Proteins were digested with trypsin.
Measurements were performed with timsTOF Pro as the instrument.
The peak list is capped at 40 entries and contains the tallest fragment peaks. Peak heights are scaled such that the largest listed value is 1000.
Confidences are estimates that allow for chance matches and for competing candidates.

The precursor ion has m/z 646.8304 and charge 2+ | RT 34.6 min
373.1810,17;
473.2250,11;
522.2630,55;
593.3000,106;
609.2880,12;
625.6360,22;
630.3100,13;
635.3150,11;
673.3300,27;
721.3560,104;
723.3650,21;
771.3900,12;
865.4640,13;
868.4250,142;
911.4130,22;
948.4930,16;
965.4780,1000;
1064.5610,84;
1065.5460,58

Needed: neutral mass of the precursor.
It comes to 1291.646 Da, via (m/z − 1.00728) × 2.

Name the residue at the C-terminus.
R (arginine).

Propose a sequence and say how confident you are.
{"LDVPFQAFEAR": 0.99}

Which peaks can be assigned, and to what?
965.4780 → y8+
868.4250 → y7+
593.3000 → y5+
721.3560 → y6+
522.2630 → y4+

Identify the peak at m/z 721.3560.
m/z 721.3560: y6+, the last 6 residues (QAFEAR), charge 1+.

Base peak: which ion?
That peak, m/z 965.4780, is y8+: the last 8 residues (PFQAFEAR), charge 1+.

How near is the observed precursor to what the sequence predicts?
Using the theoretical m/z of 646.8353, one obtains an error of -7.6 ppm.